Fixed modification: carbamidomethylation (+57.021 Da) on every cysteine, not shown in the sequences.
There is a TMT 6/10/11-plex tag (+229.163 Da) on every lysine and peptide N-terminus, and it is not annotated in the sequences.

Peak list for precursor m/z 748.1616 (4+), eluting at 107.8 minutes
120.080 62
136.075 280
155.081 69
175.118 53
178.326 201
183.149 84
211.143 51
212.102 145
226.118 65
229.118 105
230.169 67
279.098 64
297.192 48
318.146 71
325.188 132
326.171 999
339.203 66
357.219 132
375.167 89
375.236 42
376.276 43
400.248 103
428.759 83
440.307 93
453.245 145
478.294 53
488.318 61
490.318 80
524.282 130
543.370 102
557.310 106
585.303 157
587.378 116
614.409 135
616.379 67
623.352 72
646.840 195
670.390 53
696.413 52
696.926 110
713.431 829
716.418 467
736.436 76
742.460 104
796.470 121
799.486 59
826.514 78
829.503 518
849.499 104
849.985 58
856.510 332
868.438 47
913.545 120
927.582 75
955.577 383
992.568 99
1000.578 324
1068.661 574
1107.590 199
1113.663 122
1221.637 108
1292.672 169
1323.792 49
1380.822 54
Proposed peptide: PLFELYDNAPGYGPIISSLPQLLSR
Confidence: 99%
Molecular formula: C137[13C]4H218N31[15N]O39; Monoisotopic mass: 2988.6163 Da; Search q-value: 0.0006; Protein: Cleavage and polyadenylation specificity factor subunit 5 (NUDT21, O43809); Residues: 197-221; Precursor neutral mass: 2988.617 Da; Order taken from the database: P1-L2, P10-Y12, P14-I15, L23-S24
Matched peaks: F immonium at 120.080 | Y immonium at 136.075 | internal PG at 155.081 | y1 at 175.118 | internal PI-CO at 183.149 | internal PI at 211.143 | internal PQ at 226.118 | intact tag at 230.169 | internal YD at 279.098 | internal PGY at 318.146 | internal LPQ at 339.203 | y6(2+) at 357.219 | internal PGYG at 375.167 | y3 at 375.236 | b2 at 440.307 | y4 at 488.318 | internal PGYGPI at 585.303 | b3 at 587.378 | y5 at 616.379 | y6 at 713.431 | b4 at 716.418 | y7 at 826.514 | b5 at 829.503 | y8 at 913.545 | b6 at 992.568 | y9 at 1000.578 | b7 at 1107.590 | y10 at 1113.663 | b8 at 1221.637 | b9 at 1292.672 | y12 at 1323.792 | y13 at 1380.822

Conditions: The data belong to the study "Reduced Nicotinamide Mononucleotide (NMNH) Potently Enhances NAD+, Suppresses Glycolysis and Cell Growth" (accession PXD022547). Sampled organism(s): Homo sapiens. Conditions of this sample: material: cultured cells. Digestion was done with trypsin. Instrument = Orbitrap Fusion Lumos; fragmentation = HCD.